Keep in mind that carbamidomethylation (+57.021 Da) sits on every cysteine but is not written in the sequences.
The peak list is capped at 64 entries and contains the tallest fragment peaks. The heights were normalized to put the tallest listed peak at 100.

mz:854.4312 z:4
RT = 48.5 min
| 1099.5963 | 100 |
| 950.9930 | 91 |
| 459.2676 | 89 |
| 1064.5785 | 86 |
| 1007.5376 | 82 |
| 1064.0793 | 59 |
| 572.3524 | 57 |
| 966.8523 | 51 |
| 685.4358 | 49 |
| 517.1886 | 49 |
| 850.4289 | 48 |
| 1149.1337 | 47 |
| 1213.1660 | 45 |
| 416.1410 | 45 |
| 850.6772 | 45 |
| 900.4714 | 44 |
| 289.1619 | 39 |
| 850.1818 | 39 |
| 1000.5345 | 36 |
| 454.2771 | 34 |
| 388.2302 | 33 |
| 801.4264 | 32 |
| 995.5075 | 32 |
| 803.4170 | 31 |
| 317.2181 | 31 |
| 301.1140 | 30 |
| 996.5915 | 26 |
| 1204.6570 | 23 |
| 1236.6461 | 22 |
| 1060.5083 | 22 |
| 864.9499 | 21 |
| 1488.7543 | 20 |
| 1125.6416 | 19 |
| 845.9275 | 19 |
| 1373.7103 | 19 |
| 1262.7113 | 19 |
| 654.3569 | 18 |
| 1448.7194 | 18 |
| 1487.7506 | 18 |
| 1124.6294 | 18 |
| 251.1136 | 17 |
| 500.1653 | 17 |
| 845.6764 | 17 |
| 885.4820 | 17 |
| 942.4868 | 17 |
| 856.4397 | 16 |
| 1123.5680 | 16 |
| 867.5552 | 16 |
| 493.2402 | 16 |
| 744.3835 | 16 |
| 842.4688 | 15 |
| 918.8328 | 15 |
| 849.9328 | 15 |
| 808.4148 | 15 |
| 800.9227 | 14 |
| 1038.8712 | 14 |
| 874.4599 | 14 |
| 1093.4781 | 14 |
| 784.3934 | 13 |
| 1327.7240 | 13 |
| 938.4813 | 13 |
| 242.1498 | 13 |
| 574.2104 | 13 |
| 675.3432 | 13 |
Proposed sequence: DANDTGSTEVQVALLTAQINHLQGHFAEHK(ac)K, 0.90
Error: -0.2 ppm
Backbone bonds with an ion: 24 of 30
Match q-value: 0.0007
Stretches of unproven order: D1-N3, T8-V10, A27-E28, K30-K31
Ions assigned:
| 1099.5963 | 100 | = y19^2
| 950.9930 | 91 | = y16^2
| 459.2676 | 89 | = unassigned
| 1064.5785 | 86 | = y18^2 isotope
| 1007.5376 | 82 | = y17^2
| 1064.0793 | 59 | = y18^2
| 572.3524 | 57 | = unassigned
| 966.8523 | 51 | = y26^3
| 685.4358 | 49 | = unassigned
| 517.1886 | 49 | = b5
| 850.4289 | 48 | = precursor-17^4 isotope
| 1149.1337 | 47 | = y20^2
| 1213.1660 | 45 | = y21^2
| 416.1410 | 45 | = b4
| 850.6772 | 45 | = precursor-17^4 2nd isotope
| 900.4714 | 44 | = y15^2
| 289.1619 | 39 | = unassigned
| 850.1818 | 39 | = precursor-17^4
| 1000.5345 | 36 | = y27^3
| 454.2771 | 34 | = y3
| 388.2302 | 33 | = unassigned
| 801.4264 | 32 | = y6
| 995.5075 | 32 | = y8
| 803.4170 | 31 | = unassigned
| 317.2181 | 31 | = y2
| 301.1140 | 30 | = b3
| 996.5915 | 26 | = unassigned
| 1204.6570 | 23 | = y21-17^2
| 1236.6461 | 22 | = y10
| 1060.5083 | 22 | = unassigned
| 864.9499 | 21 | = y14^2
| 1488.7543 | 20 | = y12 isotope
| 1125.6416 | 19 | = unassigned
| 845.9275 | 19 | = unassigned
| 1373.7103 | 19 | = y11
| 1262.7113 | 19 | = unassigned
| 654.3569 | 18 | = y5
| 1448.7194 | 18 | = unassigned
| 1487.7506 | 18 | = y12
| 1124.6294 | 18 | = unassigned
| 251.1136 | 17 | = unassigned
| 500.1653 | 17 | = b5-17
| 845.6764 | 17 | = unassigned
| 885.4820 | 17 | = unassigned
| 942.4868 | 17 | = y16-17^2
| 856.4397 | 16 | = y14-17^2
| 1123.5680 | 16 | = y9
| 867.5552 | 16 | = unassigned
| 493.2402 | 16 | = unassigned
| 744.3835 | 16 | = y12^2
| 842.4688 | 15 | = unassigned
| 918.8328 | 15 | = y24^3
| 849.9328 | 15 | = precursor-18^4
| 808.4148 | 15 | = unassigned
| 800.9227 | 14 | = y13^2
| 1038.8712 | 14 | = y28^3
| 874.4599 | 14 | = unassigned
| 1093.4781 | 14 | = unassigned
| 784.3934 | 13 | = y6-17
| 1327.7240 | 13 | = unassigned
| 938.4813 | 13 | = y7
| 242.1498 | 13 | = QI internal
| 574.2104 | 13 | = b6
| 675.3432 | 13 | = unassigned

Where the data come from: Sample details: method: data-dependent acquisition. The digesting enzyme was trypsin. Fragment ions were generated by HCD.